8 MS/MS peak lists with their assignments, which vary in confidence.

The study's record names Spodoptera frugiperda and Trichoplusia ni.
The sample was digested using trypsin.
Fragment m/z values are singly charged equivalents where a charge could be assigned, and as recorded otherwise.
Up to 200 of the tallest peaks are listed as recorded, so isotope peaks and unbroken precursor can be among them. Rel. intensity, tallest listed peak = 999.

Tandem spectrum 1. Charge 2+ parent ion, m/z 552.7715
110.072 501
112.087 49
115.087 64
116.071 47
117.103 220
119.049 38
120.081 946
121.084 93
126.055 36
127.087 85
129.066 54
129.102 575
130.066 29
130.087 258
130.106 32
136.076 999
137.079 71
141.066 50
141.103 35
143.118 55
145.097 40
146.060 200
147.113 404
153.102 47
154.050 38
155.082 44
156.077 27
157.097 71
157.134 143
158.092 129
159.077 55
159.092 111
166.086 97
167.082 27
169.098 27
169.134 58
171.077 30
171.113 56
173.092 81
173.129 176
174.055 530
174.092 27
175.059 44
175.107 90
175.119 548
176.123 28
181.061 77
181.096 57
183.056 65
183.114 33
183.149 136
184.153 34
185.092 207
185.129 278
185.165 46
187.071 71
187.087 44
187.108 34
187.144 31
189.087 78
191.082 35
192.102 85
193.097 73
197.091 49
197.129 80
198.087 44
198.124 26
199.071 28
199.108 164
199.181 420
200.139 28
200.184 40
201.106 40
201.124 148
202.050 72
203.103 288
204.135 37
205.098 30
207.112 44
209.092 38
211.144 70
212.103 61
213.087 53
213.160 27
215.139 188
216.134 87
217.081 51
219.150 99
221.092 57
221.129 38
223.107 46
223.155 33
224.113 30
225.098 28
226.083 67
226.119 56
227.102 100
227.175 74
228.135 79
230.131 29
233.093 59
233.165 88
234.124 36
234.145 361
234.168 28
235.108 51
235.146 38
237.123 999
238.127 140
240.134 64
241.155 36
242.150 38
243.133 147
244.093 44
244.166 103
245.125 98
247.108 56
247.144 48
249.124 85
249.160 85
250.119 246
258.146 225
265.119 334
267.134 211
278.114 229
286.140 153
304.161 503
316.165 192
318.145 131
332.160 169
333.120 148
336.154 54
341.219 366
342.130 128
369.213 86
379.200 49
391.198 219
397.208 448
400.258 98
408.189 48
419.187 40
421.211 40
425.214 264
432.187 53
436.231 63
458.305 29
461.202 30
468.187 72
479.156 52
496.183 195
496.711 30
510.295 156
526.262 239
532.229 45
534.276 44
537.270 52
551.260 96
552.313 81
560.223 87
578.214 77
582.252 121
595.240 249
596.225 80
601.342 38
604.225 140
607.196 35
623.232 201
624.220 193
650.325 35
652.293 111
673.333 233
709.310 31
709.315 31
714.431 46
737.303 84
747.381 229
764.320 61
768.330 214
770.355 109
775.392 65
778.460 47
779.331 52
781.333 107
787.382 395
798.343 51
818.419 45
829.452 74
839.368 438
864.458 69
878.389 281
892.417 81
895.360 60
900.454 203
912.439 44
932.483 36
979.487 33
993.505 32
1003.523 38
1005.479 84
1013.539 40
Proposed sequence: VW[Dioxidation]NYIYSK - 75%
Measured neutral mass: 1103.528 Da
Peak labels:
147.113 y1
234.145 y2
397.208 y3
510.295 y4
318.145 b2
432.187 b3
129.102 y1-H2O
130.087 y1-NH3
216.134 y2-H2O
379.200 y3-H2O
136.076 imm. Y
159.092 imm. W
130.106 y1-H2O 13C
137.079 imm. Y 13C
235.146 y2 13C

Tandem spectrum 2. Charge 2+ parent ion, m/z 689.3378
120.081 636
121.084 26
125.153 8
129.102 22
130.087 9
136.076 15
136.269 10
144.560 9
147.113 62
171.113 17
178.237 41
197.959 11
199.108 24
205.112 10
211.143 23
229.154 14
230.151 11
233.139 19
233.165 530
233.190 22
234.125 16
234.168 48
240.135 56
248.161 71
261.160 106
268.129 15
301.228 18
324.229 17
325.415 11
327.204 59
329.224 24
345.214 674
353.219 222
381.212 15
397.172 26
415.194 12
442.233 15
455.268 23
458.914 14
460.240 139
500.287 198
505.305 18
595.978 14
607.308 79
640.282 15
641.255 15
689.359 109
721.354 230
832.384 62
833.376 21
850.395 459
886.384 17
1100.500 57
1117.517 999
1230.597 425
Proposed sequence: FLN[Ammonia-loss]GIENFDPTK - 70%
Measured neutral mass: 1376.661 Da
Peak labels:
147.113 y1
248.161 y2
345.214 y3
460.240 y4
607.308 y5
721.354 y6
850.395 y7
1117.517 y10
1230.597 y11
261.160 b2
415.194 b4
129.102 y1-H2O
130.087 y1-NH3
230.151 y2-H2O
327.204 y3-H2O
442.233 y4-H2O
832.384 y7-H2O
1100.500 y10-NH3
233.165 a2
171.113 int GI
199.108 int PT
268.129 int LN[Ammonia-loss]G
381.212 int LN[Ammonia-loss]GI
397.172 int N[Ammonia-loss]GIE
120.081 imm. F
121.084 imm. F 13C
234.168 a2 13C

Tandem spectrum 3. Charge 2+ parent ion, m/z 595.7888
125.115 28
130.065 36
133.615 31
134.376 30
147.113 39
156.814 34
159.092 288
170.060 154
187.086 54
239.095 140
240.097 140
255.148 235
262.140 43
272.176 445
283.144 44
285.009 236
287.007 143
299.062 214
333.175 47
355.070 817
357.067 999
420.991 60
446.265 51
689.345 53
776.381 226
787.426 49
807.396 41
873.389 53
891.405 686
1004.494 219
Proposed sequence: WLDSN[Deamidated]QLADK - 80%; or WLDSNQ[Deamidated]LADK - 20%
These differ only in where the modification sits.
Measured neutral mass: 1189.563 Da
Peak labels, taking the likeliest candidate:
147.113 y1
262.140 y2
333.175 y3
446.265 y4
689.345 y6
776.381 y7
891.405 y8
1004.494 y9
873.389 y8-H2O
272.176 a2
159.092 imm. W

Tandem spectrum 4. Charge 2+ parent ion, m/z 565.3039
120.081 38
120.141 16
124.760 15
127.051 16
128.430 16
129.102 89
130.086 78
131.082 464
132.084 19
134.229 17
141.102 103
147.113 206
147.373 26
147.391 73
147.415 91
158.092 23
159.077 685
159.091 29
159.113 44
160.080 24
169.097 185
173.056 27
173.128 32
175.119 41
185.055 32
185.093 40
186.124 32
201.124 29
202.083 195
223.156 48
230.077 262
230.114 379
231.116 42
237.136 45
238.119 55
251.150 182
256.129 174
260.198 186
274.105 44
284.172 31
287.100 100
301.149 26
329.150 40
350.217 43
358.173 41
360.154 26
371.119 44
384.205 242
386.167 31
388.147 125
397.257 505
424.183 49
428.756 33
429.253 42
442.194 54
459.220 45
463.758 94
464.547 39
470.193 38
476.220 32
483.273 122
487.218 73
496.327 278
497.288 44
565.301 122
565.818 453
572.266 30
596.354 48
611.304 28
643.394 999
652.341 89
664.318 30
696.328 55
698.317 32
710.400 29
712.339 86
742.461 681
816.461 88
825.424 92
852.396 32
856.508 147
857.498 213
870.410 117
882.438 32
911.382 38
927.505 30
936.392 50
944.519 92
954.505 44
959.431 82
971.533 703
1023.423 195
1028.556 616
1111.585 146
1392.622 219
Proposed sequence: TGN[Deamidated]NVFVHIK - 98%
Chemical formula: C51H80N14O15
Share of listed intensity explained: 65%
Protein match: Ubiquitin carboxyl-terminal hydrolase (LOC113501723, A0A7E5WEZ2)
Protein's organism: Trichoplusia ni
Measured neutral mass: 1128.593 Da
Peak labels:
147.113 y1
260.198 y2
397.257 y3
496.327 y4
643.394 y5
742.461 y6
856.508 y7
428.756 y7^2
971.533 y8
1028.556 y9
159.077 b2
274.105 b3
388.147 b4
487.218 b5
870.410 b8
129.102 y1-H2O
130.086 y1-NH3
954.505 y8-NH3
371.119 b4-NH3
470.193 b5-NH3
852.396 b8-H2O
131.082 a2
360.154 a4
459.220 a5
565.301 precursor^2
173.056 int GN[Deamidated]
202.083 int N[Deamidated]N-CO
223.156 int HI-CO
230.077 int N[Deamidated]N
237.136 int VH
251.150 int HI
287.100 int GN[Deamidated]N
350.217 int VHI
384.205 int FVH
386.167 int GN[Deamidated]NV
483.273 int VFVH
497.288 int FVHI
120.081 imm. F
132.084 a2 13C
160.080 b2 13C

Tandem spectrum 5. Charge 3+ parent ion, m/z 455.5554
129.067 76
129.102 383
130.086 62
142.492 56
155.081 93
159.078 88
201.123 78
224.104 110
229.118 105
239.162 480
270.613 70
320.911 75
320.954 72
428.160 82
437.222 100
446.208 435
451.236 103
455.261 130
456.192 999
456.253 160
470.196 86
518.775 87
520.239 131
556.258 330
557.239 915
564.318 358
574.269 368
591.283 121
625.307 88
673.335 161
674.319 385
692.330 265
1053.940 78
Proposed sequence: KFEDATVQAD[Dehydrated]MK - 35%
Measured neutral mass: 1363.644 Da
Peak labels:
446.208 y4
574.269 y5
673.335 y6
520.239 b4
591.283 b5
692.330 b6
129.102 y1-H2O
130.086 y1-NH3
556.258 y5-H2O
557.239 y5-NH3
674.319 b6-H2O
201.123 int TV
428.160 int QAD[Dehydrated]M

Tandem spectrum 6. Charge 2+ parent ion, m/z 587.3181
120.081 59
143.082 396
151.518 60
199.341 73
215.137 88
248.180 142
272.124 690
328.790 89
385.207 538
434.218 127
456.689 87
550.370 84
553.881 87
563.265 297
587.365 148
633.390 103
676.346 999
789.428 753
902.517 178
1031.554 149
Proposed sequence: [Carbamyl]-VELILEQMR - 90%
Chemical formula: C50H88N14O16S
Share of listed intensity explained: 80%
Measured neutral mass: 1172.622 Da
Peak labels:
434.218 y3
563.265 y4
676.346 y5
789.428 y6
902.517 y7
1031.554 y8
143.082 b1
272.124 b2
385.207 b3

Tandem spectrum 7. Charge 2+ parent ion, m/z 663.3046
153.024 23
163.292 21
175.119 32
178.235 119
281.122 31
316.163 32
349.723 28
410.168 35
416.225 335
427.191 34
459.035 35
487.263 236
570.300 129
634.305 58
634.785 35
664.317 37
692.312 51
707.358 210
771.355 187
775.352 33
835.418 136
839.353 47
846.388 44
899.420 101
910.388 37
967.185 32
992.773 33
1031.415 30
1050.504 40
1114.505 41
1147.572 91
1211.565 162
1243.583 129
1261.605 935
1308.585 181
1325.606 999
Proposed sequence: GGPSQQHM[Oxidation]APGSR - 99%
Chemical formula: C52H84N20O19S
Share of listed intensity explained: 64%
Protein match: Sm protein B (LOC118273054, A0A2H1VQ91)
Protein's organism: Spodoptera frugiperda
Measured neutral mass: 1324.595 Da
Peak labels:
175.119 y1
416.225 y4
487.263 y5
634.305 y6
771.355 y7
899.420 y8
1114.505 y10
1211.565 y11
634.785 y12^2
427.191 b5
692.312 b7
839.353 b8
910.388 b9
570.300 y6-CH4SO
707.358 y7-CH4SO
835.418 y8-CH4SO
1050.504 y10-CH4SO
281.122 b4-H2O
410.168 b5-NH3
775.352 b8-CH4SO
846.388 b9-CH4SO
664.317 a7
1325.606 precursor

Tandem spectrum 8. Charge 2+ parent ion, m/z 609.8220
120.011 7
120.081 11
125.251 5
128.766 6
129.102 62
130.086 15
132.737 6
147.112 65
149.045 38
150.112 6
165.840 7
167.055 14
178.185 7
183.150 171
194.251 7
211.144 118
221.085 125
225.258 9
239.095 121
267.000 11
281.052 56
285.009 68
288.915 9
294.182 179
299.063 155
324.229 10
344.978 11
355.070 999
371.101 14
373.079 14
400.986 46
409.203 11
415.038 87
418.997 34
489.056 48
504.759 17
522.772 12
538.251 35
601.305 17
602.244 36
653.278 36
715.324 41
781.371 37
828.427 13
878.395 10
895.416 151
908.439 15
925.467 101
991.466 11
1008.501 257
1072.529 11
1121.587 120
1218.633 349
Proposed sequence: PLLNKDEDFK - 99%
Chemical formula: C55H87N13O18
Share of listed intensity explained: 47%
Protein match: Bifunctional glutamate/proline--tRNA ligase (LOC113498448, A0A7E5W0U1)
Protein's organism: Trichoplusia ni
Measured neutral mass: 1217.629 Da
Peak labels:
147.112 y1
294.182 y2
409.203 y3
538.251 y4
653.278 y5
781.371 y6
895.416 y7
1008.501 y8
504.759 y8^2
1121.587 y9
211.144 b2
324.229 b3
925.467 b8
1072.529 b9
129.102 y1-H2O
130.086 y1-NH3
878.395 y7-NH3
991.466 y8-NH3
908.439 b8-NH3
183.150 a2
601.305 precursor-NH3^2
1218.633 precursor
120.081 imm. F